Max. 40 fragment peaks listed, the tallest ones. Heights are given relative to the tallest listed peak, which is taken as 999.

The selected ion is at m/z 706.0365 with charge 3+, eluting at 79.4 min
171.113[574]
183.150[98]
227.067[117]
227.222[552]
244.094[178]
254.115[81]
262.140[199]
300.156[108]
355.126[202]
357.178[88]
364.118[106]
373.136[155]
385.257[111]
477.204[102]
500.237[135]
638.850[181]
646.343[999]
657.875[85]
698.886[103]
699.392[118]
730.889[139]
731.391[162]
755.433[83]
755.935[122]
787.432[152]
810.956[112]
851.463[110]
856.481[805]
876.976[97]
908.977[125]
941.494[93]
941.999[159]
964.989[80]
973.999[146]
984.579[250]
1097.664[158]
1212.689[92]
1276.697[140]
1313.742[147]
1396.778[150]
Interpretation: GIEDQLM[+15.9949]TDIKPIPSSIDK, probability 99%
PTMs: oxidation on M7
Elemental formula: C91H154N22O33S
Calculated monoisotopic mass: 2115.0769 Da
Matched intensity: 75%
Backbone bonds with an ion: 12 of 18
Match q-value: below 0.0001
Measured neutral mass: 2115.088 Da
Fragment annotation:
171.113	b2+
244.094	internal DQ
262.140	y2+
300.156	b3+
355.126	internal EDQ-H2O
357.178	internal DQL
364.118	internal M[+15.9949]TD
373.136	internal EDQ
477.204	internal LM[+15.9949]TD
500.237	internal PSSID
646.343	y6+
698.886	y13-CH4SO++
699.392	y13-CH4SO++ 13C
730.889	y13++
731.391	y13++ 13C
755.433	y14-CH4SO++
755.935	y14-CH4SO++ 13C
787.432	y14++
851.463	y15++
856.481	y8+
876.976	y16-CH4SO++
908.977	y16++
964.989	y17-NH3++
984.579	y9+
1097.664	y10+
1212.689	y11+
1313.742	y12+
1396.778	y13-CH4SO+

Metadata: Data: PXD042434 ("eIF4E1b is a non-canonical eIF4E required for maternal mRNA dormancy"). Sample: Danio rerio. Protease: trypsin. The technique used to fragment the peptides was HCD.